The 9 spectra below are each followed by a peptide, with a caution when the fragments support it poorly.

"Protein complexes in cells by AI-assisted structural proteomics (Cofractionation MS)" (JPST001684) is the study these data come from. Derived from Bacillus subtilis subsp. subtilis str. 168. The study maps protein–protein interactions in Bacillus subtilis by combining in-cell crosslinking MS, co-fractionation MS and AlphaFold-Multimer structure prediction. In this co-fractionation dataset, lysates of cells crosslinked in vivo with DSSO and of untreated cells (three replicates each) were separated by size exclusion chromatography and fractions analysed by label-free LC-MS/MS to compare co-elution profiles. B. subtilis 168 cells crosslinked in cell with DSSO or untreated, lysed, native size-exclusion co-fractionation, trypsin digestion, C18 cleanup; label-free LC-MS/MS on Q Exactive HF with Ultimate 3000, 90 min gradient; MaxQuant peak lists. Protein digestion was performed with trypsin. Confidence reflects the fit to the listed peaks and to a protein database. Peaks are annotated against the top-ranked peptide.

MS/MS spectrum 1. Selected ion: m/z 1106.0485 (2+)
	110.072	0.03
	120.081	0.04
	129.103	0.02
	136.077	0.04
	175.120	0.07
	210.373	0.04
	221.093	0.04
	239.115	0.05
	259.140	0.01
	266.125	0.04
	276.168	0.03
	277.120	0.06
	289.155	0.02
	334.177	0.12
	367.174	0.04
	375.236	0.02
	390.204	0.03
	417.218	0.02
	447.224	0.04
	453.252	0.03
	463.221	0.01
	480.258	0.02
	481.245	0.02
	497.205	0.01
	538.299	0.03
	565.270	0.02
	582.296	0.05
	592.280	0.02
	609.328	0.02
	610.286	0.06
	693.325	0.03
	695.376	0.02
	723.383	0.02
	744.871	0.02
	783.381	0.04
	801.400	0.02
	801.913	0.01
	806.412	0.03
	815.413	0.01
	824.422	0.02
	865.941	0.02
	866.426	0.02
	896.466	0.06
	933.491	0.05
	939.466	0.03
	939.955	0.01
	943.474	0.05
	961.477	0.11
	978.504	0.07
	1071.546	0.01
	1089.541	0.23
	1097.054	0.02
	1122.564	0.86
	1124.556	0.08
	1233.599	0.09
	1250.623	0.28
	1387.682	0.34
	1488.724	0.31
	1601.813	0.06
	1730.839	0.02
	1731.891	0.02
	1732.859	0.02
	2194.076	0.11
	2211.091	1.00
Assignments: 175.120: y1 | 276.168: y2 | 375.236: y3 | 538.299: y4 | 609.328: y5 | 783.381: y6 | 896.466: y7 | 1122.564: y9 | 1250.623: y10 | 1387.682: y11 | 1488.724: y12 | 744.871: y12++ | 1601.813: y13 | 801.400: y13++ | 1730.839: y14 | 865.941: y14++ | 939.466: y15++ | 221.093: b2 | 334.177: b3 | 481.245: b4 | 610.286: b5 | 824.422: b7 | 961.477: b8 | 1089.541: b9 | 259.140: y2-NH3 | 1233.599: y10-NH3 | 592.280: b5-H2O | 806.412: b7-H2O | 943.474: b8-H2O | 453.252: a4 | 582.296: a5 | 1097.054: parent-H2O++ | 2211.091: parent | 239.115: int TH | 266.125: int HQ | 277.120: int FE | 367.174: int THQ | 390.204: int LFE | 447.224: int GLFE | 480.258: int ITHQ | 110.072: imm(H) | 120.081: imm(F) | 136.077: imm(Y)
Sequences that fit:
1. YGLFEITHQPELC[+71.0371]AYVTR - good, 90%
Protein match: Uroporphyrinogen decarboxylase (hemE, P32395)
Neutral mass: 2210.082 Da

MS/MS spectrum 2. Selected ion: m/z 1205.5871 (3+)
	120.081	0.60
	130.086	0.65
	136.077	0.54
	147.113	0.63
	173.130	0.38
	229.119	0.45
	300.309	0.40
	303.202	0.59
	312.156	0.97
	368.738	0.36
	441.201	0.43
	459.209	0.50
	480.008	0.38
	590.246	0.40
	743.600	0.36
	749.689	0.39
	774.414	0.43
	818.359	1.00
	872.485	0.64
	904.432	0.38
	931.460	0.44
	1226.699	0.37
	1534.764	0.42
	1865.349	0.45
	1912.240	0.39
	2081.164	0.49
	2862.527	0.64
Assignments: 147.113: y1 | 303.202: y3 | 872.485: y8 | 1534.764: y14 | 459.209: b4 | 590.246: b5 | 818.359: b7 | 130.086: y1-NH3 | 312.156: b3-H2O | 441.201: b4-H2O | 173.130: a2 | 229.119: int VE | 120.081: imm(F) | 136.077: imm(Y)
Sequences that fit:
1. TVEEMLDIPVDYVVESNFTAFEDVVNELNGVK - good, 90%
Precursor mass error: +0.3 ppm
Bond coverage: 7 of 31
Protein match: Polyisoprenyl-teichoic acid--peptidoglycan teichoic acid transferase TagT (tagT, Q7WY78)
Neutral mass: 3613.739 Da

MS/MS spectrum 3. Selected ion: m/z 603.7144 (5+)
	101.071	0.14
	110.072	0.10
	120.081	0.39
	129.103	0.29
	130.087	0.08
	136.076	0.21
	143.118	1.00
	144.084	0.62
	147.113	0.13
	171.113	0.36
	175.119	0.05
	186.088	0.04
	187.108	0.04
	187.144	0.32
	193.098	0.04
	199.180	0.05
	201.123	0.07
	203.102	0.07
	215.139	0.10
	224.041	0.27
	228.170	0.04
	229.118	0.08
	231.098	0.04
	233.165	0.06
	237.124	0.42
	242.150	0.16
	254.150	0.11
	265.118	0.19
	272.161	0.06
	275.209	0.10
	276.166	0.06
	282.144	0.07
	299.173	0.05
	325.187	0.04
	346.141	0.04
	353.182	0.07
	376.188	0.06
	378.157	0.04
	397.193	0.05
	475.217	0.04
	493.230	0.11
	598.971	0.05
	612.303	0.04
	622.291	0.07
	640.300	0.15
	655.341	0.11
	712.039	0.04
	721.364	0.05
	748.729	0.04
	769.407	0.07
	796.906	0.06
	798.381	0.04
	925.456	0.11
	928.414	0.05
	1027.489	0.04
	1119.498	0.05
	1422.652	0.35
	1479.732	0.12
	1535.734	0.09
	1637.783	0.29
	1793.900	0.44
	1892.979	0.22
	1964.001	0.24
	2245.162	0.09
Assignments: 147.113: y1 | 275.209: y2 | 1479.732: y13 | 796.906: y14++ | 1793.900: y16 | 1892.979: y17 | 1964.001: y18 | 655.341: y18+++ | 712.039: y20+++ | 265.118: b2 | 493.230: b4 | 640.300: b5 | 129.103: y1-H2O | 130.087: y1-NH3 | 2245.162: y21-NH3 | 475.217: b4-H2O | 622.291: b5-H2O | 237.124: a2 | 612.303: a5 | 242.150: int GIA | 254.150: int AVT-H2O | 272.161: int AVT | 299.173: int IQG | 376.188: int LDF | 101.071: imm(Q) | 110.072: imm(H) | 120.081: imm(F) | 136.076: imm(Y)
Sequences that fit:
1. TYLDFIQGIAVSNLGHC[+71.0371]HEAVTEAVKK - good, 90%
Protein match: Acetylornithine aminotransferase (argD, P36839)
Neutral mass: 3013.536 Da

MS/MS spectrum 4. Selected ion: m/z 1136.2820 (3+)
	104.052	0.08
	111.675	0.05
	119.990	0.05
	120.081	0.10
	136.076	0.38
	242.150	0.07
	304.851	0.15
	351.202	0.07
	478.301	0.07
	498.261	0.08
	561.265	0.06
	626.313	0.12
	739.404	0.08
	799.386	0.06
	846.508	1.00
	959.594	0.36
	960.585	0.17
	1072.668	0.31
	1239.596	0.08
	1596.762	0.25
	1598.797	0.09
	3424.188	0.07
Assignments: 478.301: y4 | 846.508: y8 | 959.594: y9 | 1072.668: y10 | 1596.762: b15 | 561.265: b6-H2O | 242.150: int QL | 626.313: int PASLEQ | 120.081: imm(F) | 136.076: imm(Y)
Sequences that fit:
1. ASYTGVSAIEFYHAVPASLEQLLLPLSAAFLK - tentative, 60%
Neutral mass: 3405.824 Da

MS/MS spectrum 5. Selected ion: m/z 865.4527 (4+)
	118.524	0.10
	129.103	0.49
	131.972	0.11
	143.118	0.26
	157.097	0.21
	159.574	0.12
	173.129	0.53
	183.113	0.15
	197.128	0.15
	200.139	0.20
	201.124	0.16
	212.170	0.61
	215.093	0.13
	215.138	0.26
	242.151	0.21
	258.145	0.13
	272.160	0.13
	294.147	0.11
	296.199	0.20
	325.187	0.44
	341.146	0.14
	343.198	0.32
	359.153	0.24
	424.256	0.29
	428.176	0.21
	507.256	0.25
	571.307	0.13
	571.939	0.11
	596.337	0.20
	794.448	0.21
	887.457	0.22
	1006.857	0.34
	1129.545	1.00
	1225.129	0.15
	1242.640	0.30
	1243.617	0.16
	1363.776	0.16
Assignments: 294.147: y2 | 507.256: y4 | 242.151: b3 | 343.198: b4 | 129.103: y1-H2O | 325.187: b4-H2O | 424.256: b5-H2O
Sequences that fit:
1. AGITVGVSDIVVLDDKQEILEEAQSKVDNVM[+15.9949]K - tentative, 60%
Neutral mass: 3457.782 Da

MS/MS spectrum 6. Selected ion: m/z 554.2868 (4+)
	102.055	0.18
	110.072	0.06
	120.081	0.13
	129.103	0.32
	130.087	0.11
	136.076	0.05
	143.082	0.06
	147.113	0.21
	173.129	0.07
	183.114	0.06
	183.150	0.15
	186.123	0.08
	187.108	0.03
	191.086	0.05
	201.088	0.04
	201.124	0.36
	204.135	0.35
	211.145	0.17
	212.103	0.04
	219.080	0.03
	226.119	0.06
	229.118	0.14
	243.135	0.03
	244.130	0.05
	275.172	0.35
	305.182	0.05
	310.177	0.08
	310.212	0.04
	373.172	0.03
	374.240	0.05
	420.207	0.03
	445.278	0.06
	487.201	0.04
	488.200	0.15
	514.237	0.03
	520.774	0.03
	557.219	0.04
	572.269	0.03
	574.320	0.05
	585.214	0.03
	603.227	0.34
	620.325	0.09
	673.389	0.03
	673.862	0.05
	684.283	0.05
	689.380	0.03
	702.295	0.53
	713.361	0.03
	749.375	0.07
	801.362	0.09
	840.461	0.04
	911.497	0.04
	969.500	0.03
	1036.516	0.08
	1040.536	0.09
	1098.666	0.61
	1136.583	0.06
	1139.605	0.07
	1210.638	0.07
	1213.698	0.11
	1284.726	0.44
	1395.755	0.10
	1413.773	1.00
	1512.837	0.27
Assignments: 147.113: y1 | 204.135: y2 | 275.172: y3 | 374.240: y4 | 445.278: y5 | 574.320: y6 | 673.389: y7 | 1098.666: y11 | 1213.698: y12 | 1284.726: y13 | 1413.773: y14 | 1512.837: y15 | 244.130: b2 | 373.172: b3 | 488.200: b4 | 603.227: b5 | 702.295: b6 | 801.362: b7 | 129.103: y1-H2O | 130.087: y1-NH3 | 186.123: y2-H2O | 187.108: y2-NH3 | 1395.755: y14-H2O | 226.119: b2-H2O | 585.214: b5-H2O | 684.283: b6-H2O | 201.088: int EA | 201.124: int VE-CO | 229.118: int VE | 102.055: imm(E)
Sequences that fit:
1. DKEDDVVEADIRGVVEAVAGK - good, 90%
2. DKEDDVVEADIRGVVEAAVGK - speculative, 5%
Precursor mass error: +0.2 ppm
Bond coverage: 16 of 20
Protein match: Deoxyribose-phosphate aldolase (deoC, P39121)
Neutral mass: 2213.118 Da

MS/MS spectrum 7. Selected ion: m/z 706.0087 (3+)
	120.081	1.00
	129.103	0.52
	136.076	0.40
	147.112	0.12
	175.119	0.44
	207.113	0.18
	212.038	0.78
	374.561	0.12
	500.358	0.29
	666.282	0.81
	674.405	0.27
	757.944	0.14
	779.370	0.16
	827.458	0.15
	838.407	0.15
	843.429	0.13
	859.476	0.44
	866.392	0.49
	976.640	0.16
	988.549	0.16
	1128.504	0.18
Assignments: 175.119: y1 | 500.358: y4 | 674.405: y5 | 859.476: y7 | 666.282: b6 | 779.370: b7 | 866.392: b8 | 1128.504: b10 | 838.407: a8 | 120.081: imm(F) | 136.076: imm(Y)
Sequences that fit:
1. RSDGSYISFDENAC[+71.0371]VIIR - good, 90%
Protein match: Large ribosomal subunit protein uL14 (rplN, P12875)
Neutral mass: 2115.004 Da

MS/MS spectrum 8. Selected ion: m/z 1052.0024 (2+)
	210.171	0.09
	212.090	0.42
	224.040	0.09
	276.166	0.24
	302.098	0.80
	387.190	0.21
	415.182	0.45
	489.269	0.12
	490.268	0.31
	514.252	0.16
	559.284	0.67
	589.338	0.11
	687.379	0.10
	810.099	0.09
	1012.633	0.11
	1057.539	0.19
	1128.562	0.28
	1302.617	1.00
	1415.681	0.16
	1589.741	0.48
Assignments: 276.166: y2 | 559.284: y5 | 687.379: y6 | 1057.539: y10 | 1128.562: y11 | 1302.617: y12 | 1589.741: y14 | 302.098: b3 | 415.182: b4 | 514.252: b5 | 387.190: a4
Sequences that fit:
1. DADIVC[+71.0371]IC[+71.0371]AGANQKPGETR - good, 90%
Protein match: L-lactate dehydrogenase (ldh, P13714)
Neutral mass: 2101.990 Da

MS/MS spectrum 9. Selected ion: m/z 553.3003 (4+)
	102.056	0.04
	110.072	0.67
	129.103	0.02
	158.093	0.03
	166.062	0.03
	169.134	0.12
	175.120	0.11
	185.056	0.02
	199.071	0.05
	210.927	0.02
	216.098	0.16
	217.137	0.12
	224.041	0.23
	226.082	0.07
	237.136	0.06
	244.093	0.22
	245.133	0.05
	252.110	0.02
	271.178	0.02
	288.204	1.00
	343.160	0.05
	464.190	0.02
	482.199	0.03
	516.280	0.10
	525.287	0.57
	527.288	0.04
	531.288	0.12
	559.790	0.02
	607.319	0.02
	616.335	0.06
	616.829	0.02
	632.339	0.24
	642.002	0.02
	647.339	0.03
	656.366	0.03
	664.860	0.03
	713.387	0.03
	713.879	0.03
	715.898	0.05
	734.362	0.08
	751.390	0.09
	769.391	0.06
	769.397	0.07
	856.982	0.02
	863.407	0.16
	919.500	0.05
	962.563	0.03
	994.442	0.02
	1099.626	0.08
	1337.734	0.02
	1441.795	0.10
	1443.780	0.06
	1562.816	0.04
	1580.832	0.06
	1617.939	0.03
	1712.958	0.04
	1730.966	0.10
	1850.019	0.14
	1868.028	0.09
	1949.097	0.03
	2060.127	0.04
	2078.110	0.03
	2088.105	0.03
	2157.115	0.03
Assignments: 175.120: y1 | 288.204: y2 | 531.288: y5 | 632.339: y6 | 769.397: y7 | 1730.966: y16 | 1868.028: y17 | 656.366: y18+++ | 244.093: b2 | 343.160: b3 | 559.790: b10++ | 616.335: b11++ | 664.860: b12++ | 1441.795: b13 | 158.093: y1-NH3 | 271.178: y2-NH3 | 751.390: y7-H2O | 1712.958: y16-H2O | 856.982: y16-H2O++ | 1850.019: y17-H2O | 1949.097: y18-H2O | 2078.110: y19-H2O | 226.082: b2-H2O | 216.098: a2 | 237.136: int VH | 252.110: int HN | 102.056: imm(E) | 110.072: imm(H)
Sequences that fit:
1. NEVHNAVRPTLPLHTAGDIR - firm, 99%
Precursor mass error: +0.2 ppm
Bond coverage: 11 of 19
Protein match: DNA methyltransferase A (dnmA, O31504)
Neutral mass: 2209.172 Da